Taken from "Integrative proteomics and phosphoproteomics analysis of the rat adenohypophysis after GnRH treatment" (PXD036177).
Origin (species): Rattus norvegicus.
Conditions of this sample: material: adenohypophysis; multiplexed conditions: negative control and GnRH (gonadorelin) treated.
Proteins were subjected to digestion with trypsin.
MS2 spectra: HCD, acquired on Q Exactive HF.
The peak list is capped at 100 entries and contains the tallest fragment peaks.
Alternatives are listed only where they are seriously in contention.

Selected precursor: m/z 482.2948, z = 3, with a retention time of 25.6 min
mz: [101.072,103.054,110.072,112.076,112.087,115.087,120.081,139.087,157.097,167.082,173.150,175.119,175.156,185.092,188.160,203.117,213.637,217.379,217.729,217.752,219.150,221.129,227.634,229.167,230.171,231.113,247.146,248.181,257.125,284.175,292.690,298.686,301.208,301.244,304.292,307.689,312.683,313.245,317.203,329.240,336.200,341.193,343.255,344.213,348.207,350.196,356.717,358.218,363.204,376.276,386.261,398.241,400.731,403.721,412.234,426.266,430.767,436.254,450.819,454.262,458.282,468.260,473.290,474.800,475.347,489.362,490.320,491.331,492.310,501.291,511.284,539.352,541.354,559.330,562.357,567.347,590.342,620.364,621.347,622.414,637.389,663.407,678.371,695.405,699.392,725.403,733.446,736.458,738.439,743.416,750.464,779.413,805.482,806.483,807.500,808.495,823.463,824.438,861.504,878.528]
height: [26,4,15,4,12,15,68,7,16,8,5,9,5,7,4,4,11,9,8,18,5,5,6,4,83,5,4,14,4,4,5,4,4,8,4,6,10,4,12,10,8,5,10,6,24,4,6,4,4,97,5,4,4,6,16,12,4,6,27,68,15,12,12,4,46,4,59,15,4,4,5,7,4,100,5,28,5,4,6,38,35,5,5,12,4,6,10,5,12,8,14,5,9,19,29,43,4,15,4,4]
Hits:
* [+229.1629]-SHIQQFVK[+229.1629] - confident
Modified residues: a TMT 6/10/11-plex tag on the N-terminus and a TMT 6/10/11-plex tag on K8; Molecular formula: C61[13C]8H111N15[15N]2O16; Monoisotopic mass: 1443.8604 Da; Intensity explained: 44%; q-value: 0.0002; Protein match: NEDD4-binding protein 1 (N4bp1, D3ZT79); Position in protein: 132-139; Species: Rattus norvegicus; Measured neutral mass: 1443.863 Da
Peak annotations:
376.276  y1
475.347  y2
622.414  y3
750.464  y4
878.528  y5
317.203  b1
454.262  b2
227.634  b2 2+
567.347  b3
284.175  b3 2+
695.405  b4
348.207  b4 2+
823.463  b5
412.234  b5 2+
733.446  y4-NH3
861.504  y5-NH3
436.254  b2-H2O
678.371  b4-NH3
403.721  b5-NH3 2+
426.266  a2
539.352  a3
101.072  imm Q
110.072  imm H
120.081  imm F
230.171  intact tag